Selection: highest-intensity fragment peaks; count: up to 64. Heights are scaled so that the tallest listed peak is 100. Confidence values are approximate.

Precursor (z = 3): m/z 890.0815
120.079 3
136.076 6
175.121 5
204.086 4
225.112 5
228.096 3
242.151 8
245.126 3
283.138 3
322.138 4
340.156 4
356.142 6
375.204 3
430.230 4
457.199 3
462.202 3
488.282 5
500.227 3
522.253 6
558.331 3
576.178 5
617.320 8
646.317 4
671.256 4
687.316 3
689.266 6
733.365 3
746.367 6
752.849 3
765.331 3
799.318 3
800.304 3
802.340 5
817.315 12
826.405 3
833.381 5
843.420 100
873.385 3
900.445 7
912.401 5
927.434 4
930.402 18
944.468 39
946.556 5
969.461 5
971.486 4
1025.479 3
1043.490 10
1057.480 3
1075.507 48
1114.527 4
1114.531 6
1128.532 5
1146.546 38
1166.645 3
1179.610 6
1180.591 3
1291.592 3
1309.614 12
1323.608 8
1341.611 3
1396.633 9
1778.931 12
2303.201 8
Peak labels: y1 at 175.121; y3 at 375.204; y4 at 488.282; y5 at 617.320; y6 at 746.367; y7 at 843.420; y8 at 944.468; y9 at 1075.507; y10 at 1146.546; y11 at 1309.614; y12 at 1396.633; b2 at 242.151; b7 at 817.315; b8 at 930.402; b9 at 1043.490; b10 at 1114.527; y7-NH3 at 826.405; y8-NH3 at 927.434; y10-H2O at 1128.532; y11-H2O at 1291.592; b3-NH3 at 340.156; b7-H2O at 799.318; b7-NH3 at 800.304; b8-H2O at 912.401; b9-H2O at 1025.479; b13-H2O at 1341.611; SYA internal at 322.138; imm. Y at 136.076
Best match: LQDSEEDLLAGTSYAMTPEELAER
Posterior probability: 99%
Other possibilities: none close
Theoretical neutral mass: 2667.2222 Da; Error: +0.2 ppm; Share of listed intensity explained: 69%; Bonds covered: 16 of 23; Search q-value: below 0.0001

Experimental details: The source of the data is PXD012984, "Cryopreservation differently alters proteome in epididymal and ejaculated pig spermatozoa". The origin of the sample is Sus scrofa domesticus. Sample details: material: spermatozoa. The sample was digested using trypsin. Data were collected on TripleTOF 5600.